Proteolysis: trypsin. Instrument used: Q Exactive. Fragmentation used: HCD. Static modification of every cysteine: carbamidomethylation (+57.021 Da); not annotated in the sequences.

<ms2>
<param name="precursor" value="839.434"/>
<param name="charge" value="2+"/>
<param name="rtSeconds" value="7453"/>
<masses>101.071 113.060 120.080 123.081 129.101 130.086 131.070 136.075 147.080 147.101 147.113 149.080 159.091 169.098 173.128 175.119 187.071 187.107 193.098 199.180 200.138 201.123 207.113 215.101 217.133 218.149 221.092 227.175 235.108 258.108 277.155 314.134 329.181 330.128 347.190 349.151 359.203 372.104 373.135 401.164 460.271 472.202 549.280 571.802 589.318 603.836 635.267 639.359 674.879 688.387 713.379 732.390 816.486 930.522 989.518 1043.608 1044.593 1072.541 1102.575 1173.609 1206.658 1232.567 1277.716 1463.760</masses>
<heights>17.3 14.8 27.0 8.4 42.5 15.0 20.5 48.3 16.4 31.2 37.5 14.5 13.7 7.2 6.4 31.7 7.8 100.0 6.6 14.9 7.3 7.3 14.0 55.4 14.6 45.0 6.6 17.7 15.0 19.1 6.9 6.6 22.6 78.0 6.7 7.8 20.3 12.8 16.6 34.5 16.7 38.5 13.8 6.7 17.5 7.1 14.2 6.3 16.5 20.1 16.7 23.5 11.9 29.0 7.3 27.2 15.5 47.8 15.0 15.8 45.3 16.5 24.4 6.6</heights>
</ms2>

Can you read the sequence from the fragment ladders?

Taking the precursor at m/z 839.434 with its charge of 2+, we get a neutral mass of 1676.853 Da.

y ions in order from the C-terminus, measured from water plus a proton (19.018):
y1 147.113: +128.095 = K
y2 218.149: +71.036 = A
y3 347.190: +129.041 = E
y4 460.271: +113.081 = L/I
y5 589.318: +129.047 = E
y6 688.387: +99.069 = V
y7 816.486: +128.099 = K
y8 930.522: +114.036 = N
y9 1043.608: +113.086 = L/I
y10 1206.658: +163.050 = Y
y(n) 1463.760: +257.102 = maybe A + W, or C(+57.02) + P, or E + Q; order not shown
What remains between the final y ion and the whole peptide (MH+)? 214.10 = maybe D + V; order not shown

b series, read from the N-terminus, starting from a proton (1.007):
b2 215.101: +214.094 = maybe D + V; order not shown
b3 330.128: +115.027 = D
b4 401.164: +71.036 = A
b5 472.202: +71.038 = A
b6 635.267: +163.065 = Y

Sequence with mass gaps: <214.094>DAAYLNKVELEAK. Read L as L or I.

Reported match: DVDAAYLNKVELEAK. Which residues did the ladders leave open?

DV accounts for the 214.094 gap (calc. 214.095).
Peptide mass: 1676.862 Da (calculated).

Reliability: secure, 99%
Marked peaks:
mz,ion
129.10,y1-H2O
130.09,y1-NH3
136.08,immonium Y
147.11,y1
187.07,int DA
187.11,a2
200.14,y2-H2O
201.12,y2-NH3
207.11,int AY-CO
215.10,b2
218.15,y2
235.11,int AY
258.11,int DAA
277.16,int YL
329.18,y3-H2O
330.13,b3
347.19,y3
401.16,b4
460.27,y4
472.20,b5
589.32,y5
603.84,y10²⁺
635.27,b6
639.36,y11²⁺
674.88,y12²⁺
688.39,y6
732.39,y13²⁺
816.49,y7
930.52,y8
1043.61,y9
1072.54,b10-NH3
1206.66,y10
1277.72,y11
1463.76,y13